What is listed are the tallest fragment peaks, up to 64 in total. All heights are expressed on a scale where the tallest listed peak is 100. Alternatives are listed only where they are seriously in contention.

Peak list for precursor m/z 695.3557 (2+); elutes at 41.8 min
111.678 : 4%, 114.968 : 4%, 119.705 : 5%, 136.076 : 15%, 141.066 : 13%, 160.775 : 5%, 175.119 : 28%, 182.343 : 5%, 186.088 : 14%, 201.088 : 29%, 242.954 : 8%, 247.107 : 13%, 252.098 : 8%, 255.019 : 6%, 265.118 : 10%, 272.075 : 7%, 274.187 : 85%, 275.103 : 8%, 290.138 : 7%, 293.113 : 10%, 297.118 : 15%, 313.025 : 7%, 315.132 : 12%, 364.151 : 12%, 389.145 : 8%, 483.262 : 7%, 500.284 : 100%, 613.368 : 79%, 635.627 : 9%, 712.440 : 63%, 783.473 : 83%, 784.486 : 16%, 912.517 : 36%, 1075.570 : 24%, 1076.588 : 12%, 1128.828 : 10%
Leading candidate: GGAEYQ[Deamidated]AVLPEVR (prob. 99%)
Modified residues: deamidation on Q6
Precursor mass error: +2.3 ppm
Protein match: Arylsulfatase G (ARSG, Q96EG1)
Order not fixed by the main ion series: G1-A3, P10-E11
Marked peaks: {"500.284": "y4", "274.187": "y2", "783.473": "y7", "613.368": "y5", "712.440": "y6", "912.517": "y8", "201.088": "AE internal", "175.119": "y1", "1075.570": "y9", "136.076": "imm(Y)", "297.118": "b4-H2O", "186.088": "b3", "364.151": "AEY internal", "315.132": "b4", "265.118": "EY-CO internal", "293.113": "EY internal", "275.103": "EY-H2O internal", "483.262": "y4-NH3"}

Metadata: Sample origin: Homo sapiens. The proteins had been digested by trypsin. Fragmentation used: HCD.